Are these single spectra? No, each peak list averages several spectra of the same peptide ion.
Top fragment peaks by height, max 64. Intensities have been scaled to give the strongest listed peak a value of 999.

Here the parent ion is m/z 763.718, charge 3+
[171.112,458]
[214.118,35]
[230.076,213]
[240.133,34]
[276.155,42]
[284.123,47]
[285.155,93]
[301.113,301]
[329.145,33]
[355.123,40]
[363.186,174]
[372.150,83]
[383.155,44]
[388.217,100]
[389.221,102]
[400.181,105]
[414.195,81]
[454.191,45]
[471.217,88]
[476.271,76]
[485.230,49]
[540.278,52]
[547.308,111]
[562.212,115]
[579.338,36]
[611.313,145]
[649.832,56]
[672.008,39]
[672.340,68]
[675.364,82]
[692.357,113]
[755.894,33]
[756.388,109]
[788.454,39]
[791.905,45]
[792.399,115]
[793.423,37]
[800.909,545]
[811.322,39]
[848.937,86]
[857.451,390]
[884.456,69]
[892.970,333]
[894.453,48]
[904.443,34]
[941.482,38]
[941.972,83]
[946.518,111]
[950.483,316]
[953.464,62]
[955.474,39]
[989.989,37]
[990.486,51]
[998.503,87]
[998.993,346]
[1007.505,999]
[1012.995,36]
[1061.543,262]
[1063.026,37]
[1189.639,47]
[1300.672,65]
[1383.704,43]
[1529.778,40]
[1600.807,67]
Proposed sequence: AVNDAIAEM(cam)QKDGTLQALSEK
Confidence: very likely
Alternative assignments: AVNDAIAE(cam)MQKDGTLQALSEK, long shot
Chemical formula: C95H161N27O36S
Calculated monoisotopic mass: 2288.1318 Da
Source protein: L-cystine-binding protein TcyJ (tcyJ, P0AEM9)
Protein's organism: Escherichia coli
Stretches of unproven order: A1-V2, I6-Q10, G13-T14, E20-K21
Peak annotations for the first candidate:
| m/z | ion |
|---|---|
| 276.155 | y(2) |
| 363.186 | y(3) |
| 476.271 | y(4) |
| 547.308 | y(5) |
| 675.364 | y(6) |
| 788.454 | y(7) |
| 946.518 | y(9) |
| 1061.543 | y(10) |
| 1189.639 | y(11) |
| 171.112 | b(2) |
| 285.155 | b(3) |
| 400.181 | b(4) |
| 471.217 | b(5) |
| 1007.505 | b(19)^2 |
| 1300.672 | y(12)-NH3 |
| 383.155 | b(4)-NH3 |
| 454.191 | b(5)-NH3 |
| 955.474 | b(18)-NH3^2 |
| 214.118 | internal-VN |
| 230.076 | internal-ND |
| 301.113 | internal-NDA |
| 329.145 | internal-VND |
| 414.195 | internal-NDAI |

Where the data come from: Sampled organism(s): Escherichia coli. Fragmentation mode: HCD.